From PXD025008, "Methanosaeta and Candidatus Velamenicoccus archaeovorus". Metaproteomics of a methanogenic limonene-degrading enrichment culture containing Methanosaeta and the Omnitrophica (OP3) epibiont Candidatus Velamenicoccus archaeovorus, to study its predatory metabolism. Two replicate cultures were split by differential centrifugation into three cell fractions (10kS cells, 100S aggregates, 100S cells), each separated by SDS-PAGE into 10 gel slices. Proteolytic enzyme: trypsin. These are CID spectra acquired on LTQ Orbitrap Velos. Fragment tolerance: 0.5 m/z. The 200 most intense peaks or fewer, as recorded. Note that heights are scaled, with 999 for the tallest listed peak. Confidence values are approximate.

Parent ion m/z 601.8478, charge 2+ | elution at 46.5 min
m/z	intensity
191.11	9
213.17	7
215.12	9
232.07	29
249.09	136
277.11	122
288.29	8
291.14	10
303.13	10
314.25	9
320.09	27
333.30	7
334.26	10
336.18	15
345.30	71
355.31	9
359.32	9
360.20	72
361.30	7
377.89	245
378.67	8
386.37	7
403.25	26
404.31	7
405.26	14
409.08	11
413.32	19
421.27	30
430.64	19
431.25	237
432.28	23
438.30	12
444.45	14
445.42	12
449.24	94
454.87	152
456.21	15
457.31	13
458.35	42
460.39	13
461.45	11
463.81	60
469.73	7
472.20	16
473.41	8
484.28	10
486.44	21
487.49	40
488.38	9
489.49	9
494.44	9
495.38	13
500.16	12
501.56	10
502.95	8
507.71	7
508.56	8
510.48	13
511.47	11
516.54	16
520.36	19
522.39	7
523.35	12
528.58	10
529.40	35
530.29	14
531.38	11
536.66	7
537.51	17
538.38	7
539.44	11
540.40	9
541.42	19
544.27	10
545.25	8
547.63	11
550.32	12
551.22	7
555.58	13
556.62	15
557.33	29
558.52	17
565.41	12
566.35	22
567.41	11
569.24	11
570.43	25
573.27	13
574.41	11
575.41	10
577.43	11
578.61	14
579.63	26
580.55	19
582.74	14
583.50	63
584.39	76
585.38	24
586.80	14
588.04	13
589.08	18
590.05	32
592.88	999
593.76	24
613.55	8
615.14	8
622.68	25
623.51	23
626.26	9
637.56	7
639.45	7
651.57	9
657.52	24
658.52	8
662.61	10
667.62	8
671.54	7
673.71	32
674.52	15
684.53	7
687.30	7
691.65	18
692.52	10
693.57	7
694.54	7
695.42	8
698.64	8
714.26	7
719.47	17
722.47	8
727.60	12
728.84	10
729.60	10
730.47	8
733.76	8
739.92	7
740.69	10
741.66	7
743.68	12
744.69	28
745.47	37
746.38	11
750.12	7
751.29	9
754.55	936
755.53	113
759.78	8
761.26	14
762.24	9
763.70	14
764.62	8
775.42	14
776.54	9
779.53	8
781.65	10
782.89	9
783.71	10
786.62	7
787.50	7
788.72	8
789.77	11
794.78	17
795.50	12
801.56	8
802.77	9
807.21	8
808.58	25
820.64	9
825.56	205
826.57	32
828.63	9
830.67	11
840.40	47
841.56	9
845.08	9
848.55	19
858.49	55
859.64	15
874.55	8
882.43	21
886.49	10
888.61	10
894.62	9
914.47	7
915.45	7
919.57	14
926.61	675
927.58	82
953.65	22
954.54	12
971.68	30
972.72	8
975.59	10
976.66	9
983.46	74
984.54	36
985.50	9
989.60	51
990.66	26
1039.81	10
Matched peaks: precursor-H2O++ at 592.88, y7 at 754.55, y9 at 926.61, y7++ at 377.89, b4-H2O at 431.25, y8 at 825.56, y9-H2O++ at 454.87, a2 at 249.09, b2 at 277.11, y7 iso1 at 755.53, b4 at 449.24, y9 iso1 at 927.58, b3-H2O at 360.20, y3 at 345.30, y9++ at 463.81, b8 at 858.49, y4 at 458.35, b7 at 745.47, y5 at 529.40, y8 iso1 at 826.57, b9 at 971.68, a4 at 421.27, y2 at 232.07, y8-NH3 at 808.58, b9-H2O at 953.65, b8 iso1 at 859.64, y5 iso1 at 530.29, b9-H2O iso1 at 954.54, b7 iso1 at 746.38, b9 iso1 at 972.72, b3-H2O iso1 at 361.30
Hits:
- YLTAPQAILGR - confident
Formula: C55H91N15O15; Precursor mass error: -0.7 ppm; Intensity explained: 66%; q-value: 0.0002; Stretches of unproven order: Y1-L2, P5-Q6, G10-R11